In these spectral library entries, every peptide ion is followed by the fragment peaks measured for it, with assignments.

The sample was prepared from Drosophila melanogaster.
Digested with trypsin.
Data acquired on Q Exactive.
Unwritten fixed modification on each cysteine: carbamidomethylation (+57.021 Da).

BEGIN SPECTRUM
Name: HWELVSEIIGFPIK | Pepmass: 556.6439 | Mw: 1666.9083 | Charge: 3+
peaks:
102.055 ... 15 "immonium E" / 110.072 ... 19 "immonium H" /
120.081 ... 26 "immonium F" / 130.087 ... 6 "y1-NH3" /
133.010 ... 5 / 142.312 ... 4 /
142.823 ... 4 / 147.113 ... 10 "y1" /
151.378 ... 4 / 159.092 ... 6 "immonium W" /
161.561 ... 5 / 173.129 ... 21 /
174.636 ... 5 / 183.150 ... 29 /
199.072 ... 6 "SE-H2O internal" / 217.082 ... 6 "SE internal" /
324.146 ... 23 "b2" / 357.250 ... 78 "y3" /
387.242 ... 8 / 435.174 ... 7 "b3-H2O" /
451.600 ... 7 / 453.188 ... 10 "b3" /
504.321 ... 7 "y4" / 534.710 ... 7 /
561.339 ... 100 "y5" / 566.272 ... 44 "b4" /
622.149 ... 9 / 665.342 ... 34 "b5" /
674.426 ... 67 "y6" / 734.356 ... 14 "b6-H2O" /
863.412 ... 17 "b7-H2O" / 881.412 ... 34 "b7"
END SPECTRUM
How sure: 99%

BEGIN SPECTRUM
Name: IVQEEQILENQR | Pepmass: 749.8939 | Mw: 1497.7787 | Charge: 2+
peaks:
101.070 ... 14 "immonium Q" / 127.039 ... 3 /
127.087 ... 15 / 155.081 ... 30 /
169.133 ... 4 / 171.113 ... 5 /
175.119 ... 13 "y1" / 185.165 ... 15 "a2" /
212.103 ... 3 / 213.159 ... 5 "b2" /
226.154 ... 8 / 254.149 ... 8 /
258.109 ... 6 / 303.178 ... 7 "y2" /
323.171 ... 4 / 341.218 ... 5 "b3" /
369.177 ... 4 / 380.193 ... 6 /
387.150 ... 7 "QEE internal" / 417.220 ... 10 "y3" /
426.197 ... 10 / 455.261 ... 6 /
456.192 ... 7 / 459.265 ... 24 /
498.184 ... 5 / 546.260 ... 20 "y4" /
574.291 ... 6 / 585.945 ... 7 /
636.635 ... 3 / 642.293 ... 6 /
642.639 ... 12 / 659.348 ... 31 "y5" /
692.805 ... 4 / 701.820 ... 11 /
727.354 ... 3 "b6" / 735.860 ... 19 /
758.403 ... 3 / 764.370 ... 8 /
772.431 ... 17 "y6" / 855.467 ... 40 /
856.469 ... 100 / 878.410 ... 6 /
900.481 ... 13 "y7" / 951.420 ... 5 /
962.463 ... 3 / 963.452 ... 36 /
975.474 ... 12 / 984.516 ... 5 /
1029.532 ... 24 "y8" / 1061.504 ... 3 /
1070.546 ... 3 / 1071.559 ... 16 /
1090.505 ... 6 / 1119.435 ... 4 /
1158.575 ... 22 "y9" / 1186.585 ... 3 /
1226.593 ... 3 / 1242.604 ... 6 /
1243.611 ... 25 / 1268.621 ... 23 "y10-H2O" /
1286.605 ... 6 / 1342.662 ... 4 /
1496.753 ... 45 / 1527.722 ... 3
END SPECTRUM
How sure: 99%

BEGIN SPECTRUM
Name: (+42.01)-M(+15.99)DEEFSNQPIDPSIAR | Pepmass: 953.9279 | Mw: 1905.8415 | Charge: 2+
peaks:
190.049 ... 11 / 245.076 ... 9 "DE internal" /
246.156 ... 5 "y2" / 305.077 ... 3 "b2" /
374.120 ... 15 "DEE internal" / 434.123 ... 10 "b3" /
434.473 ... 3 / 543.324 ... 100 "y5" /
563.167 ... 16 "b4" / 658.349 ... 14 "y6" /
660.053 ... 3 / 698.976 ... 4 /
802.256 ... 4 / 868.487 ... 60 "y8" /
870.462 ... 4 / 1039.368 ... 5 "b8" /
1175.897 ... 5 / 1197.595 ... 9 /
1345.638 ... 7
END SPECTRUM
How sure: 90%

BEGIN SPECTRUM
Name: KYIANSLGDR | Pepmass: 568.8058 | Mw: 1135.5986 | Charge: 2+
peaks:
101.108 ... 3 "a1" / 112.928 ... 3 /
113.652 ... 3 / 117.343 ... 3 /
129.102 ... 100 / 136.075 ... 17 "immonium Y" /
157.134 ... 18 "IA-CO internal" / 175.119 ... 24 "y1" /
184.925 ... 3 / 185.129 ... 13 "IA internal" /
204.321 ... 3 / 222.007 ... 3 /
232.703 ... 3 / 237.929 ... 3 /
247.144 ... 9 / 249.159 ... 8 "YI-CO internal" /
274.156 ... 3 "b2-H2O" / 275.139 ... 7 "b2-NH3" /
277.154 ... 4 "YI internal" / 292.165 ... 12 "b2" /
306.269 ... 3 / 307.141 ... 5 /
347.166 ... 4 "y3" / 387.242 ... 6 "b3-H2O" /
399.542 ... 4 / 547.285 ... 5 "y5" /
560.797 ... 7 / 661.327 ... 36 "y6" /
732.362 ... 72 "y7" / 743.333 ... 5 /
840.276 ... 25 / 845.451 ... 78 "y8" /
953.362 ... 16 / 1008.520 ... 38 "y9" /
1009.510 ... 68
END SPECTRUM
How sure: 99%

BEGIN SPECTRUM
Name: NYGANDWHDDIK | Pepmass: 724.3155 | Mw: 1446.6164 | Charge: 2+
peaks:
101.071 ... 5 / 120.081 ... 10 /
129.102 ... 45 "y1-H2O" / 130.086 ... 15 "y1-NH3" /
136.076 ... 44 "immonium Y" / 146.060 ... 7 /
147.113 ... 39 "y1" / 169.170 ... 8 /
175.118 ... 9 / 180.885 ... 8 /
193.299 ... 7 / 202.082 ... 16 /
224.592 ... 5 / 226.119 ... 7 /
243.403 ... 6 / 250.119 ... 100 "a2" /
260.197 ... 38 "y2" / 261.087 ... 7 "b2-NH3" /
272.949 ... 7 / 278.114 ... 30 "b2" /
335.135 ... 15 "b3" / 341.216 ... 18 /
404.196 ... 8 / 449.236 ... 11 /
494.995 ... 8 / 581.895 ... 9 /
585.755 ... 9 "y10++" / 586.267 ... 12 /
601.295 ... 9 / 627.304 ... 17 "y5" /
667.790 ... 10 / 672.783 ... 14 /
813.384 ... 14 "y6" / 865.495 ... 15 /
911.330 ... 13 / 1105.484 ... 11 /
1170.500 ... 53 "y10" / 1313.737 ... 10
END SPECTRUM
How sure: 99%